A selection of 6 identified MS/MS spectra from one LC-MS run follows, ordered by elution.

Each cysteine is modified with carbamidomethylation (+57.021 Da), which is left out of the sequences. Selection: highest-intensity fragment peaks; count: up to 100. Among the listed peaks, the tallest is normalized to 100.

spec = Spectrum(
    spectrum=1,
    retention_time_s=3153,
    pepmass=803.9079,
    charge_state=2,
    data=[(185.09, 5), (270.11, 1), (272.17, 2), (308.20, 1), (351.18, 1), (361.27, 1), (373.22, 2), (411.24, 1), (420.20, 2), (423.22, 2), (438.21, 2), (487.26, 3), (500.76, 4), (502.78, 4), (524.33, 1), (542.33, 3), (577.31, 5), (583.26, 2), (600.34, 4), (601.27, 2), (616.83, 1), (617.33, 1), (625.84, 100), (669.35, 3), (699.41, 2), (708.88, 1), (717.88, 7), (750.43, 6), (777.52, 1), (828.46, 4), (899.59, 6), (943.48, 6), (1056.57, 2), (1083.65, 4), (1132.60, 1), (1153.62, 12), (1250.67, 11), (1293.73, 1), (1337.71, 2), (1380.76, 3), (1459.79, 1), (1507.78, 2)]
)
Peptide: (carb)-EPSPPIDEVINTPR
Conf.: confident
Ions assigned:
272.17 y2
373.22 y3
487.26 y4
600.34 y5
699.41 y6
828.46 y7
943.48 y8
1056.57 y9
1153.62 y10
577.31 y10^2
1250.67 y11
625.84 y11^2
1337.71 y12
669.35 y12^2
717.88 y13^2
270.11 b2
616.83 y11-18^2
617.33 y11-17^2
708.88 y13-18^2
185.09 int PS
308.20 int PPI
423.22 int PPID

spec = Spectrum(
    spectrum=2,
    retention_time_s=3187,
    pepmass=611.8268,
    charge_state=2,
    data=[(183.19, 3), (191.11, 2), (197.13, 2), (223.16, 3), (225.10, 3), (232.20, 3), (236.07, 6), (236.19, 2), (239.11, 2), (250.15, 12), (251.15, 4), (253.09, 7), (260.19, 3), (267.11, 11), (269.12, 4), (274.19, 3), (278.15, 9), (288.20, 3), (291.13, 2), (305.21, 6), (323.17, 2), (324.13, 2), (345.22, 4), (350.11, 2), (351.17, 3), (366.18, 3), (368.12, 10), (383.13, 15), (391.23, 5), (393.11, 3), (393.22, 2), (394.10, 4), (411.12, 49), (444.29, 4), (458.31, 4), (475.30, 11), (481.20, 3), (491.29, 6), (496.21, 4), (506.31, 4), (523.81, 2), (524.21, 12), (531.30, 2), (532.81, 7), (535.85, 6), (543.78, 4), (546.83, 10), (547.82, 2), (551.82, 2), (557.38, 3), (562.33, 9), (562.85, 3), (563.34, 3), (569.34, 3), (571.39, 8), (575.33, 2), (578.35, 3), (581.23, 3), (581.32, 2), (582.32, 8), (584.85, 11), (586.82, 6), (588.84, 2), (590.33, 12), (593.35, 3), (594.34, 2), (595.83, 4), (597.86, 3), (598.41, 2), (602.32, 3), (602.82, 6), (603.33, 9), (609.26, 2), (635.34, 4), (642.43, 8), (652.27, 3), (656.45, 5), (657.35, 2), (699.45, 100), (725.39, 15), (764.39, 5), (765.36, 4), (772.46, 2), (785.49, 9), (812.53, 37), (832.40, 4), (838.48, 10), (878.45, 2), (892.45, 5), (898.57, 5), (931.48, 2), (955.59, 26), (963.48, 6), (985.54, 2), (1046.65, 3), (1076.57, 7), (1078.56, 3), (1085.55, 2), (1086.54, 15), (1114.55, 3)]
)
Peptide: (carb)-DDHIGALLAVR
Conf.: confident
Ions assigned:
274.19 y2
345.22 y3
458.31 y4
571.39 y5
642.43 y6
699.45 y7
812.53 y8
475.30 y9^2
532.81 y10^2
411.12 b3
524.21 b4
581.23 b5
652.27 b6
523.81 y10-18^2
393.11 b3-18
383.13 a3
496.21 a4
602.82 parent-18^2
223.16 int HI-28
225.10 int DH-28
251.15 int HI
253.09 int DH
366.18 int DHI

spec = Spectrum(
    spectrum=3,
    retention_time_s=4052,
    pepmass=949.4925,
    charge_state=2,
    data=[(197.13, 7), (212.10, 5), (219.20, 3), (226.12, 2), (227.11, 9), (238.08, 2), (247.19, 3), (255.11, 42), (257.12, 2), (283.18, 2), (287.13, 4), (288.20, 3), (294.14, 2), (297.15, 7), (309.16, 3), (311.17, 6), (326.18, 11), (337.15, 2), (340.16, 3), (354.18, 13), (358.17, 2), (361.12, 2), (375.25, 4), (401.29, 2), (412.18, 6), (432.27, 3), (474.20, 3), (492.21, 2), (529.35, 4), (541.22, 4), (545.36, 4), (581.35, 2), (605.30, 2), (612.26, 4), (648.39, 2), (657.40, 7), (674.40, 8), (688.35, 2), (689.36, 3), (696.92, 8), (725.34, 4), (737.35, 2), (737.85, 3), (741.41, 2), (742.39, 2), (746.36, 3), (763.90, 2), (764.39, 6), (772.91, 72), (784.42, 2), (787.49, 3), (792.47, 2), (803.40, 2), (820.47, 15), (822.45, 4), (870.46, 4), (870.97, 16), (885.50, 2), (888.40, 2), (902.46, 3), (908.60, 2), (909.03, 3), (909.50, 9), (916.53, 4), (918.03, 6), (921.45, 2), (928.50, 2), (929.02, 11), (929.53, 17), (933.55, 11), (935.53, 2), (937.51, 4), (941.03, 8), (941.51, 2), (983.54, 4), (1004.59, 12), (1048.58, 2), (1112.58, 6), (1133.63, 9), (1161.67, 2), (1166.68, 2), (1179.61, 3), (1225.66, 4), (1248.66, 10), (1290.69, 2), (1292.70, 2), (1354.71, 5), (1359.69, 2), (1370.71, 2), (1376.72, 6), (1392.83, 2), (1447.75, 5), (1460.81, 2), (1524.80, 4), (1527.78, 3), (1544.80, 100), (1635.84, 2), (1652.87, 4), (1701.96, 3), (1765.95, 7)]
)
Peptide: (carb)-NPVPAQDEALYQQLLR
Conf.: confident
Ions assigned:
288.20 y2
401.29 y3
529.35 y4
657.40 y5
820.47 y6
933.55 y7
1004.59 y8
1133.63 y9
1248.66 y10
1376.72 y11
1447.75 y12
1544.80 y13
772.91 y13^2
870.97 y15^2
255.11 b2
354.18 b3
916.53 y7-17
1359.69 y11-17
1527.78 y13-17
763.90 y13-18^2
764.39 y13-17^2
238.08 b2-17
337.15 b3-17
227.11 a2
326.18 a3
197.13 int PV
257.12 int QQ
297.15 int PAQ
412.18 int PAQD
541.22 int PAQDE
612.26 int PAQDEA

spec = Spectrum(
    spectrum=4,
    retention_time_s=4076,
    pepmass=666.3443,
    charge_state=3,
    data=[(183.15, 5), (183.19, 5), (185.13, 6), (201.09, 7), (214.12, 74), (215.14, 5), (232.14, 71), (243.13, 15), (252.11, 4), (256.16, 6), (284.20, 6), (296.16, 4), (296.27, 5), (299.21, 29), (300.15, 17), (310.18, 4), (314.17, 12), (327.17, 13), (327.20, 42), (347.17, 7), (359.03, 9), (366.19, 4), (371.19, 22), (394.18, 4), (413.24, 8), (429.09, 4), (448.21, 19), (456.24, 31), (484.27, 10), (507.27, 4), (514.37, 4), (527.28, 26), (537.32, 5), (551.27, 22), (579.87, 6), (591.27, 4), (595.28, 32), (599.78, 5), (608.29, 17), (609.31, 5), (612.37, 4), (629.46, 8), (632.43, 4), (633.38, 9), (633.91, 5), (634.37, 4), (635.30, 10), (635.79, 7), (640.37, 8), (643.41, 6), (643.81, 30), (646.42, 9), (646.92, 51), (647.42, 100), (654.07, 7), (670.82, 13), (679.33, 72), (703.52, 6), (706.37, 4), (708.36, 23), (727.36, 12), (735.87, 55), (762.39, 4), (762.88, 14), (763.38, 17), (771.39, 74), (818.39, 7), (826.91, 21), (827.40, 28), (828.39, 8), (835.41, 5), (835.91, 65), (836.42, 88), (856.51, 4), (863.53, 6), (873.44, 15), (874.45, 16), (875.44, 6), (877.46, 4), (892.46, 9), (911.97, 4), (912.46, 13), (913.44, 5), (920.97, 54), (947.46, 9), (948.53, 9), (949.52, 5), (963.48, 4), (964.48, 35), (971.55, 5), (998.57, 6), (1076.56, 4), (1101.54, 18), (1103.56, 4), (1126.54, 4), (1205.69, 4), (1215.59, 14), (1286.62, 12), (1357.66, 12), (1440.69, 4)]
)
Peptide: (carb)-LGLEALAANHQQLFTDGR
Conf.: confident
Ions assigned:
232.14 y2
347.17 y3
448.21 y4
595.28 y5
708.36 y6
836.42 y7
964.48 y8
1101.54 y9
551.27 y9^2
1215.59 y10
608.29 y10^2
1286.62 y11
643.81 y11^2
1357.66 y12
679.33 y12^2
735.87 y13^2
771.39 y14^2
835.91 y15^2
892.46 y16^2
920.97 y17^2
214.12 b2
327.20 b3
456.24 b4
527.28 b5
640.37 b6
947.46 y8-17
599.78 y10-17^2
635.30 y11-17^2
670.82 y12-17^2
727.36 y13-17^2
762.39 y14-18^2
762.88 y14-17^2
826.91 y15-18^2
827.40 y15-17^2
912.46 y17-17^2
874.45 b16-18^2
299.21 a3
612.37 a6
185.13 int AL
201.09 int EA
215.14 int LE-28
243.13 int LE
252.11 int NH
256.16 int ALA
296.16 int LEA-18
300.15 int GLE
314.17 int LEA
371.19 int GLEA
394.18 int HQQ
507.27 int HQQL
763.38 y14-17^2 isotope

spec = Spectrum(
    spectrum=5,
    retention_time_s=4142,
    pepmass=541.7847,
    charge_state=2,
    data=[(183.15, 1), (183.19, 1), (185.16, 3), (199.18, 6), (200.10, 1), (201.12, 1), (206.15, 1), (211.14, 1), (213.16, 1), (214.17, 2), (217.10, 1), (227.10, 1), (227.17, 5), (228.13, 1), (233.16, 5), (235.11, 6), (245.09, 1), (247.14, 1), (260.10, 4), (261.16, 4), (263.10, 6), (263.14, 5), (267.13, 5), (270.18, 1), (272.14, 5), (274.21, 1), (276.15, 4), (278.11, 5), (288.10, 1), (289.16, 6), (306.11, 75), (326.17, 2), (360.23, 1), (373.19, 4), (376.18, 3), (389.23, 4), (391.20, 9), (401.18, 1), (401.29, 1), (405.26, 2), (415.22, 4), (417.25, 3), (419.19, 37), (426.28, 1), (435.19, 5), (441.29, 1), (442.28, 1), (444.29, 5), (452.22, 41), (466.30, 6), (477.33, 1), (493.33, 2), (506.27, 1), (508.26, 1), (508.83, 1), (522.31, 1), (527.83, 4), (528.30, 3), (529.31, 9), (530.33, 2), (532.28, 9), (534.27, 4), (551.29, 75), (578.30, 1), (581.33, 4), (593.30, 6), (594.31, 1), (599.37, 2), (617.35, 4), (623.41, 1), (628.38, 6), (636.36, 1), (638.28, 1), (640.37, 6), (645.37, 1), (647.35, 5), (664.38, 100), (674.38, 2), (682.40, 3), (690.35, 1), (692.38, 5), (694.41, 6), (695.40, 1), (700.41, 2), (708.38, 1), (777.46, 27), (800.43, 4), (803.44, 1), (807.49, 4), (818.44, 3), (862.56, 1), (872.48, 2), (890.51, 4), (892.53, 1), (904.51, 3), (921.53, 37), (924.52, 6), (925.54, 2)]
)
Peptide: (carb)-DFLLVYNR
Conf.: confident
Ions assigned:
289.16 y2
452.22 y3
551.29 y4
276.15 y4^2
664.38 y5
777.46 y6
389.23 y6^2
924.52 y7
306.11 b2
419.19 b3
532.28 b4
272.14 y2-17
435.19 y3-17
534.27 y4-17
647.35 y5-17
288.10 b2-18
401.18 b3-18
278.11 a2
391.20 a3
185.16 int LV-28
199.18 int LL-28
213.16 int LV
227.17 int LL
233.16 int FL-28
261.16 int FL
263.14 int VY

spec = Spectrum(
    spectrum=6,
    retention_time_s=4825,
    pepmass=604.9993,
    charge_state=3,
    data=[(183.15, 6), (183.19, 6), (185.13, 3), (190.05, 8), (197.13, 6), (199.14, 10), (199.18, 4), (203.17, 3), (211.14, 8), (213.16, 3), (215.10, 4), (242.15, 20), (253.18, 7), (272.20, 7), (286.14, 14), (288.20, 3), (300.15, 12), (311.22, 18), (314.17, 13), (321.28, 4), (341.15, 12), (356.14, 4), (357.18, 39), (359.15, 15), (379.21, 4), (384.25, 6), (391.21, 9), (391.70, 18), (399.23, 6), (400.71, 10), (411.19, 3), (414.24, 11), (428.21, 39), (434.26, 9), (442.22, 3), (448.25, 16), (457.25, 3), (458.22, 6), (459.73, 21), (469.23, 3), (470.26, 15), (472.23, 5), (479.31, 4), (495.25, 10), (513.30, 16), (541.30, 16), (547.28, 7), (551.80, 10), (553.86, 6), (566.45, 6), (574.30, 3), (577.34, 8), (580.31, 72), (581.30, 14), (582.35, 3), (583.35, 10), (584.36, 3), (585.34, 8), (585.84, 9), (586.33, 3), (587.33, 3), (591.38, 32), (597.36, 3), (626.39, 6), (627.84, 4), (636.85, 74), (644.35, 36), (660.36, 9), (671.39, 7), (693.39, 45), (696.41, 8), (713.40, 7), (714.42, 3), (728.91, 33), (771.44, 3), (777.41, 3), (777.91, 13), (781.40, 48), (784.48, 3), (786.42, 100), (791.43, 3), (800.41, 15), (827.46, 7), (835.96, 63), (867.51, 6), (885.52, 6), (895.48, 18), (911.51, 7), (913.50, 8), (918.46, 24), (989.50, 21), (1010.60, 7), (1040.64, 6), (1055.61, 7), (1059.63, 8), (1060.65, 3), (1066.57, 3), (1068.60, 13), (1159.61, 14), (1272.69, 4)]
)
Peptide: (carb)-VVDAILGLAHHGNGQLR
Conf.: confident
Ions assigned:
288.20 y2
587.33 y5
644.35 y6
781.40 y7
391.21 y7^2
918.46 y8
459.73 y8^2
989.50 y9
495.25 y9^2
551.80 y10^2
1159.61 y11
580.31 y11^2
1272.69 y12
636.85 y12^2
693.39 y13^2
728.91 y14^2
786.42 y15^2
835.96 y16^2
242.15 b2
357.18 b3
428.21 b4
541.30 b5
777.41 y15-18^2
777.91 y15-17^2
513.30 a5
185.13 int AI
215.10 int VD
286.14 int VDA
300.15 int DAI
379.21 int GLAH

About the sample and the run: Sample origin: Homo sapiens. Sample details: strain: BT-474; material: cultured breast cancer cells; extract: full proteome, hydrophilic strong anion exchange fractionation; fraction: 10. Proteins were proteolysed with trypsin. Fragmentation method: HCD.